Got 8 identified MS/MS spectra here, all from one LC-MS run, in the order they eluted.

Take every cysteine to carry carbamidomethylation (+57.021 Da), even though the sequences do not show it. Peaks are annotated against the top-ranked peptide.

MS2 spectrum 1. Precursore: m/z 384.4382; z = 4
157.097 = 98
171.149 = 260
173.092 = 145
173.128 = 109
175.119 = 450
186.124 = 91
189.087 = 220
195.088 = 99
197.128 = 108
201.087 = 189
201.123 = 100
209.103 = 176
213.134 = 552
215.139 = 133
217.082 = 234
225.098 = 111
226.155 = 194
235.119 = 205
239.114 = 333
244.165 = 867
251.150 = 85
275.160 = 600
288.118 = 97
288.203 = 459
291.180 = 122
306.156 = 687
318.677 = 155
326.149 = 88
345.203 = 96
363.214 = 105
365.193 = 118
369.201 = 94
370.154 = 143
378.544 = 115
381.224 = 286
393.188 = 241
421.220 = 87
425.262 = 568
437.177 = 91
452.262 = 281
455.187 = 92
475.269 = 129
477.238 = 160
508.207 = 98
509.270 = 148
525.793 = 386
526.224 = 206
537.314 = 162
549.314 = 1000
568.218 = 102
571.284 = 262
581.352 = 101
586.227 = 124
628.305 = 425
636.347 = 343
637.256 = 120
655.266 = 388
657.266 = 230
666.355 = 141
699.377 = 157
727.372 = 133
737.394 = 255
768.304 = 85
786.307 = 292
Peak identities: y2 +PK (244.165) | y3 +H (381.224) | y4 +A (452.262) | y5 +P (549.314) | y5²⁺ (275.160) | y6 +S (636.347) | y6²⁺ (318.677) | b3 +MTH (370.154) | b5 +SE (586.227) | b6 +A (657.266) | b7 +E (786.307) | y2-H2O (226.155) | y3-H2O (363.214) | b5-H2O (568.218) | b7-H2O (768.304) | internal-SEA (288.118) | internal-PAH (306.156) | internal-SPAH (393.188) | internal-THSE (455.187)
Best hit: MTHSEAELSPAHPK
Match probability: 99%
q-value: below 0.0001; Taxon: Ruegeria pomeroyi; Precursor neutral mass: 1533.724 Da
Looks chimeric with: TTRPDGVHLR, 3+, precursor 384.55. Ions: y1 (175.119) | y2 (288.203) | y3 (425.262) | b5 (571.284) | y5 (581.352) | b6 (628.305) | b7 (727.372)

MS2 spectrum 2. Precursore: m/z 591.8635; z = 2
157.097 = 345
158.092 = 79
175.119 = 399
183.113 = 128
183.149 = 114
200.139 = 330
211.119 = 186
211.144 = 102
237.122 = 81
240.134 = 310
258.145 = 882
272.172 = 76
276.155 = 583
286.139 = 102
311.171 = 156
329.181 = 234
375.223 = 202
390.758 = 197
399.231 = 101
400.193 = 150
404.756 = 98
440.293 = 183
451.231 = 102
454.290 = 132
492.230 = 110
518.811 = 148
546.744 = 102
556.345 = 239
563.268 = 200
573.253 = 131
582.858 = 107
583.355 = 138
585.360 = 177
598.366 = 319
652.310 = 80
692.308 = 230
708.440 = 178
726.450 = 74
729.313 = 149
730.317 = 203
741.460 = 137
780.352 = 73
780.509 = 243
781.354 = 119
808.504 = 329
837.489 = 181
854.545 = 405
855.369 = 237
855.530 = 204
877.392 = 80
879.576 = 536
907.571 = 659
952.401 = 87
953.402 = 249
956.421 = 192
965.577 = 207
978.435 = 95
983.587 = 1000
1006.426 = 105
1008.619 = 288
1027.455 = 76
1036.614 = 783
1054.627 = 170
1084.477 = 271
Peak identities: y2 +EK (276.155) | y3 +V (375.223) | y5 +PI (585.360) | y6 +R (741.460) | y7 +L (854.545) | y8 +E (983.587) | y9²⁺ +K (556.345) | b2 +AK (200.139) | b3 +E (329.181) | b5 +LR (598.366) | b7 +PI (808.504) | b7²⁺ (404.756) | b8 +V (907.571) | b8²⁺ (454.290) | b9 +E (1036.614) | b9²⁺ (518.811) | y2-H2O (258.145) | y8-H2O (965.577) | b2-NH3 (183.113) | b3-H2O (311.171) | a7 (780.509) | a8 (879.576) | a9 (1008.619) | p-H2O²⁺ (582.858) | p-NH3²⁺ (583.355) | internal-PI-CO (183.149) | internal-PI (211.144)
Best hit: AKELRPIVEK
Match probability: 99%
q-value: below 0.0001; Taxon: Ruegeria pomeroyi; Precursor neutral mass: 1181.712 Da
Looks chimeric with: VGATYEATDEK, 2+, precursor 592.28. Ions: b2 (157.097) | y4 (492.230) | y5 (563.268) | y6 (692.308) | y7 (855.369) | y8 (956.421) | y9 (1027.455) | y10 (1084.477)

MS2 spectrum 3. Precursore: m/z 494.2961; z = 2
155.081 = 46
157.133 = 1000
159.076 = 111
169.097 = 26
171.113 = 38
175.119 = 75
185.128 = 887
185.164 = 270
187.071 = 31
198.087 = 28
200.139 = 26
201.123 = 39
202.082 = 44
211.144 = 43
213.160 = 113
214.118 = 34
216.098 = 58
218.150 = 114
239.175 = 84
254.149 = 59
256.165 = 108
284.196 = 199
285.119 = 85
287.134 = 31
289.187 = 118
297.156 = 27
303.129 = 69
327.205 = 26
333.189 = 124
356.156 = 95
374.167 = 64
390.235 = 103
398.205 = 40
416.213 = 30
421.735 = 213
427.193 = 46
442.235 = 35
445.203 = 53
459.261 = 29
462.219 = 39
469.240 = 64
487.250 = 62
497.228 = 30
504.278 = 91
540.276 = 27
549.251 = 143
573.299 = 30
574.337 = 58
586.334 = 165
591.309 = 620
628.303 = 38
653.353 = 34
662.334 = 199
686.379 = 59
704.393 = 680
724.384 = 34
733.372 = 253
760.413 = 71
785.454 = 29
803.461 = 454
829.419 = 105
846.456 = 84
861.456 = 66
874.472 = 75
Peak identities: y2 +AK (218.150) | y3 +A (289.187) | y4 +T (390.235) | y5 +N (504.278) | y6 +S (591.309) | y7 +L (704.393) | y8 +V (803.461) | b2 +AL (185.128) | b3 +V (284.196) | y2-H2O (200.139) | y2-NH3 (201.123) | y5-NH3 (487.250) | y6-H2O (573.299) | y7-H2O (686.379) | y8-H2O (785.454) | a2 (157.133) | internal-LV-CO (185.164) | internal-NT-H2O (198.087) | internal-SN (202.082) | internal-LV (213.160) | internal-NT (216.098) | internal-SNT-H2O (285.119) | internal-NTA (287.134) | internal-SNT (303.129) | internal-SNTA (374.167) | internal-LSNT (416.213)
Best hit: ALVLSNTAAK
Match probability: 99%
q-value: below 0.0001; Taxon: Ruegeria pomeroyi; Precursor neutral mass: 986.578 Da

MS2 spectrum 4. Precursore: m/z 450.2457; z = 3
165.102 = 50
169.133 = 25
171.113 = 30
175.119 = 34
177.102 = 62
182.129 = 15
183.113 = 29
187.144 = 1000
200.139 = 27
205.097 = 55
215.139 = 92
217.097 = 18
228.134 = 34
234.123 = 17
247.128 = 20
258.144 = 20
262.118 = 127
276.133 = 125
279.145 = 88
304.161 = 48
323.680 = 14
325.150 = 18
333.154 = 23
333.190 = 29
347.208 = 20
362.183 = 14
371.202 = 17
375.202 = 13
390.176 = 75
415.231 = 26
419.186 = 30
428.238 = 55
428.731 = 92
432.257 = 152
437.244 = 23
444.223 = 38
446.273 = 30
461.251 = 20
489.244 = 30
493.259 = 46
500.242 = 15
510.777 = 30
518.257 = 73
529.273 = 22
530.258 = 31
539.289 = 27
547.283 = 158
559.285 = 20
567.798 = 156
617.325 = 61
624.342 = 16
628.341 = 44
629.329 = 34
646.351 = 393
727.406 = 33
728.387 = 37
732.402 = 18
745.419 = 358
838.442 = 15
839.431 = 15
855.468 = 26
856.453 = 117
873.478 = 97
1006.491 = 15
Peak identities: y3 +REK (432.257) | y4 +D (547.283) | y5 +V (646.351) | y5²⁺ (323.680) | y6 +V (745.419) | y7 +Q (873.478) | y7²⁺ (437.244) | y8²⁺ +F (510.777) | y9²⁺ +G (539.289) | y10²⁺ +G (567.798) | y11²⁺ +L (624.342) | b2 +TL (215.139) | y2-H2O (258.144) | y3-NH3 (415.231) | y4-H2O (529.273) | y4-NH3 (530.258) | y5-H2O (628.341) | y5-NH3 (629.329) | y6-H2O (727.406) | y6-NH3 (728.387) | y7-H2O (855.468) | y7-NH3 (856.453) | y7-H2O²⁺ (428.238) | y7-NH3²⁺ (428.731) | y10-NH3²⁺ (559.285) | a2 (187.144) | internal-LG (171.113) | internal-GF-CO (177.102) | internal-QV-CO (200.139) | internal-GF (205.097) | internal-QV (228.134) | internal-GGF (262.118) | internal-FQ (276.133) | internal-GFQ (333.154) | internal-VDR (371.202) | internal-FQV (375.202) | internal-GGFQ (390.176) | internal-VDRE (500.242)
Best hit: TLGGFQVVDREK
Match probability: 99%
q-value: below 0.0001; Taxon: Ruegeria pomeroyi; Precursor neutral mass: 1347.715 Da

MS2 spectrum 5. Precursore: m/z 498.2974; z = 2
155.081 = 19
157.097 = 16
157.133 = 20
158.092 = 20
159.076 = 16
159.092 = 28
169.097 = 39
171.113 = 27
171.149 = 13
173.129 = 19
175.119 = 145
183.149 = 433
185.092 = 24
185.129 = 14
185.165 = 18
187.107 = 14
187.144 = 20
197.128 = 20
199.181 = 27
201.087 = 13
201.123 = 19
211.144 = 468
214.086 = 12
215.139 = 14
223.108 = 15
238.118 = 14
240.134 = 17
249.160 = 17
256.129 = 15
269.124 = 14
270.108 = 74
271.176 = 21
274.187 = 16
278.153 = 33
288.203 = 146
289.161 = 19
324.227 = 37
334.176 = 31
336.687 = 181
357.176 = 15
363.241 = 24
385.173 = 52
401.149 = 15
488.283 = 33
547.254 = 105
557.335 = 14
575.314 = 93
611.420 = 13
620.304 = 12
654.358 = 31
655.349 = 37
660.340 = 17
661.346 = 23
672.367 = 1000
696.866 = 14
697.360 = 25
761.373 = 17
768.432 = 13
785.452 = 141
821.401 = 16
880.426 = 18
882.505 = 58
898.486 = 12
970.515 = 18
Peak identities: y1 +R (175.119) | y2 +I (288.203) | y4 +AE (488.283) | y5 +S (575.314) | y6 +P (672.367) | y6²⁺ (336.687) | y7 +I (785.452) | y8 +P (882.505) | b2 +LP (211.144) | b3 +I (324.227) | y1-NH3 (158.092) | y2-NH3 (271.176) | y6-H2O (654.358) | a2 (183.149) | internal-PS-CO (157.097) | internal-SA (159.076) | internal-PS (185.092) | internal-AE (201.087) | internal-PSA-H2O (238.118) | internal-PSA (256.129) | internal-PSAE (385.173)
Best hit: LPIPSAEIR
Match probability: 99%
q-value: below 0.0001; Taxon: Ruegeria pomeroyi; Precursor neutral mass: 994.580 Da

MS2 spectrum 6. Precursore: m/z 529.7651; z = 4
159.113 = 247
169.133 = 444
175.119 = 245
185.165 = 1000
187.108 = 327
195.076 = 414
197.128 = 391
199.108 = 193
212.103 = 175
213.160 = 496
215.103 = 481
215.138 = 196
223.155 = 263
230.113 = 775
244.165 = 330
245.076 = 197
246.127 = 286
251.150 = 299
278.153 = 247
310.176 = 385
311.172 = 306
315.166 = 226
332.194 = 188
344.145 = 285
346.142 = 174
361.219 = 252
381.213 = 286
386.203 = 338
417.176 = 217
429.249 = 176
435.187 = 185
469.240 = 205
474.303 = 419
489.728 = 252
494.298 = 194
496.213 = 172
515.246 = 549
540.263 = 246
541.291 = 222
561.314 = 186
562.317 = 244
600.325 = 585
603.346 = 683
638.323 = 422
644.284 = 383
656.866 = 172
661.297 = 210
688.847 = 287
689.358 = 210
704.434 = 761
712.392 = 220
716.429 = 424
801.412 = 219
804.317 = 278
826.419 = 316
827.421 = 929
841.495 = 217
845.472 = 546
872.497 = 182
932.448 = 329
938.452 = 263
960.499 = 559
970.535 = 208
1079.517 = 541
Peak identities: y2 +YK (310.176) | y3 +A (381.213) | y4 +L (494.298) | y6 +PL (704.434) | y7 +H (841.495) | y8 +E (970.535) | y10²⁺ +TQ (600.325) | y11²⁺ +L (656.866) | b3 +KAD (315.166) | b4 +A (386.203) | b5 +E (515.246) | b6 +E (644.284) | b7 +C (804.317) | y9-NH3²⁺ (541.291) | internal-TQEH (496.213)
Best hit: KADAEECLTQEHPLLAYK
Match probability: 99%
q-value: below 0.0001; Taxon: Ruegeria pomeroyi; Precursor neutral mass: 2115.031 Da

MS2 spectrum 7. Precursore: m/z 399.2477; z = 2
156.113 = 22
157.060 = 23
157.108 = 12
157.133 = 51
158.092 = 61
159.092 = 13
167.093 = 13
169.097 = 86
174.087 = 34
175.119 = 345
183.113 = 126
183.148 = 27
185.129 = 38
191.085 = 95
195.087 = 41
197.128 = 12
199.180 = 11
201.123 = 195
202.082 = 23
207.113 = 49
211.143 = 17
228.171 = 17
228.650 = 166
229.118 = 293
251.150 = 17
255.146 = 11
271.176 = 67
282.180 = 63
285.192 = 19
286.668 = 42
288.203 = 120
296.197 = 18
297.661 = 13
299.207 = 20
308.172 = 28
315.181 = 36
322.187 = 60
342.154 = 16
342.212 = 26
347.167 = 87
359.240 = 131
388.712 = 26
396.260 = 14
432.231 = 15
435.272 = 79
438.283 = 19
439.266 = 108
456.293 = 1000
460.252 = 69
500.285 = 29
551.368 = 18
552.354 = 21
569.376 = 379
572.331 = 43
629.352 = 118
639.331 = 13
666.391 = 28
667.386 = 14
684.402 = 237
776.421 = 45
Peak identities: y1 +R (175.119) | y2 +L (288.203) | y3 +A (359.240) | y4 +P (456.293) | y4²⁺ (228.650) | y5 +L (569.376) | y5²⁺ (285.192) | y6 +D (684.402) | b2 +LD (229.118) | y1-H2O (157.108) | y1-NH3 (158.092) | y2-NH3 (271.176) | y3-NH3 (342.212) | y4-H2O (438.283) | y4-NH3 (439.266) | y5-NH3 (552.354) | y6-H2O (666.391) | a2 (201.123) | internal-AL-CO (157.133) | internal-PA (169.097) | internal-LP-CO (183.148) | internal-AL (185.129) | internal-LP (211.143) | internal-LPA (282.180)
Best hit: LDLPALR
Match probability: 99%
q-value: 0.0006; Taxon: Ruegeria pomeroyi; Precursor neutral mass: 796.481 Da

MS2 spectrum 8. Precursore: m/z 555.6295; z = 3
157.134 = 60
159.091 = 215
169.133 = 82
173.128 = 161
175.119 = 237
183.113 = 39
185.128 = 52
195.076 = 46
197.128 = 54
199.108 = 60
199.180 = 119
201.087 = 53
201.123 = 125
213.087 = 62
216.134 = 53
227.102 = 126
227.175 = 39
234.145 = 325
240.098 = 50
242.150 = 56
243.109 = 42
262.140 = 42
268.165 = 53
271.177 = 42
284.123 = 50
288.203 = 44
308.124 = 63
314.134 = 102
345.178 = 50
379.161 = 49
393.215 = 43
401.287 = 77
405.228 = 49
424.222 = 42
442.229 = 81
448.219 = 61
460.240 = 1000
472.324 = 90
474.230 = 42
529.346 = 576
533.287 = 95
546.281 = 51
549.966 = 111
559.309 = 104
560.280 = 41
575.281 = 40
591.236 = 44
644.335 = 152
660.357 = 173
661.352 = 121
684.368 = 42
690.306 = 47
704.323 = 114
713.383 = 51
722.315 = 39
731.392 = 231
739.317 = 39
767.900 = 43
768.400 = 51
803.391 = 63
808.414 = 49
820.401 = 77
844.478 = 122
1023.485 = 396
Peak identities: y2 +SK (234.145) | y4 +PE (460.240) | y5 +V (559.309) | y6 +T (660.357) | y7 +A (731.392) | y8 +L (844.478) | b2 +LS (201.123) | y2-H2O (216.134) | y3-H2O (345.178) | y4-H2O (442.229) | y7-H2O (713.383) | b2-H2O (183.113) | b5-H2O (474.230) | b7-H2O (704.323) | b8-H2O (803.391) | a2 (173.128) | internal-LA-CO (157.134) | internal-VP-CO (169.133) | internal-LA (185.128) | internal-VP (197.128) | internal-PE-CO (199.108) | internal-AE (201.087) | internal-PE (227.102) | internal-SGY (308.124) | internal-PES (314.134) | internal-SGYA (379.161)
Best hit: LSGYAETVLATVPESK
Match probability: 90%
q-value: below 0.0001; Taxon: Ruegeria pomeroyi; Precursor neutral mass: 1663.867 Da

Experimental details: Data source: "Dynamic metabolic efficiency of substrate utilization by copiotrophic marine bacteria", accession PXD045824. Organisms in this study: Alteromonas macleodii and Ruegeria pomeroyi DSS-3. Conditions of this sample: strain: DSS-3; material: cells; medium: glucose + acetate. Protease: trypsin. The mass spectrometer was Orbitrap Fusion.